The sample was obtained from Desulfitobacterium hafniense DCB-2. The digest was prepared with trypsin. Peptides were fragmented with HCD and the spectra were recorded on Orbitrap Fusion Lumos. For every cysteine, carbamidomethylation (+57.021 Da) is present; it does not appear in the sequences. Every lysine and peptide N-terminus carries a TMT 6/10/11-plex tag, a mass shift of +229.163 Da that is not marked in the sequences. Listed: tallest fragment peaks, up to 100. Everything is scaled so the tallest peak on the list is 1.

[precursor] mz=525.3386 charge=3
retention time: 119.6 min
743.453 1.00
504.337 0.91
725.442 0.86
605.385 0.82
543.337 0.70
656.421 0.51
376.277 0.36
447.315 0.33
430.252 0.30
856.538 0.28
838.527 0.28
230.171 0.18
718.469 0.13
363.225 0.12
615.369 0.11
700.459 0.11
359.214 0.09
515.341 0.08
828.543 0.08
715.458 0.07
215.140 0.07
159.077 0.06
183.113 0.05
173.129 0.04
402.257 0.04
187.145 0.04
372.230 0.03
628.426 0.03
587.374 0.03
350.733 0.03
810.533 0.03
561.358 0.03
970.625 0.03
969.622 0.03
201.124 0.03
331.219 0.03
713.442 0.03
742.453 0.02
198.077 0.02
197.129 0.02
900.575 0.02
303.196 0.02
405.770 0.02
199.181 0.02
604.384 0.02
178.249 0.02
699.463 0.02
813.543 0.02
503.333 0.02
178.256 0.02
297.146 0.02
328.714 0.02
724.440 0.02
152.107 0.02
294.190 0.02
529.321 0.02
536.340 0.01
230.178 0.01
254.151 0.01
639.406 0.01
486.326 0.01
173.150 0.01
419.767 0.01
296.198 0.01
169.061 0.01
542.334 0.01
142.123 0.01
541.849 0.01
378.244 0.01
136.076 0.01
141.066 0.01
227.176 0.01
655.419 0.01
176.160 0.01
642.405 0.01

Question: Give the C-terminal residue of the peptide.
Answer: Lysine [K].

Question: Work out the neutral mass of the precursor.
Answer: With 1.00728 as the proton mass, (m/z − 1.00728) × 3 = 1572.994 Da.

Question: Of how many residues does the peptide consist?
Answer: 11 residues in total.

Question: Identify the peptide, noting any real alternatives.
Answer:
1. EALLSLLTGAK 99%

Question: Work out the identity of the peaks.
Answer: 141.07: internal TG-H2O | 159.08: internal TG | 173.13: internal LS-CO | 183.11: internal LS-H2O | 187.15: internal LT-CO | 197.13: internal LT-H2O | 199.18: internal LL-CO | 201.12: internal LS | 215.14: internal LT | 227.18: internal LL | 230.17: tag ion | 294.19: y4-H2O++ | 303.20: y4++ | 331.22: a1 | 350.73: y5-H2O++ | 359.21: b1 | 376.28: y1 | 402.26: a2 | 430.25: b2 | 447.32: y2 | 486.33: y3-H2O | 504.34: y3 | 515.34: a3 | 543.34: b3 | 587.37: y4-H2O | 605.39: y4 | 628.43: a4 | 656.42: b4 | 700.46: y5-H2O | 715.46: a5 | 718.47: y5 | 725.44: b5-H2O | 743.45: b5 | 813.54: y6-H2O | 828.54: a6 | 838.53: b6-H2O | 856.54: b6 | 900.58: y7-H2O | 969.62: b7 | 970.63: b7 isotope

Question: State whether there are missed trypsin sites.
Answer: Zero missed sites.

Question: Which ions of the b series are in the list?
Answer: b1, b2, b3, b4, b5, b6 and b7.

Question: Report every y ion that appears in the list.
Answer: y1, y2, y3, y4 and y5.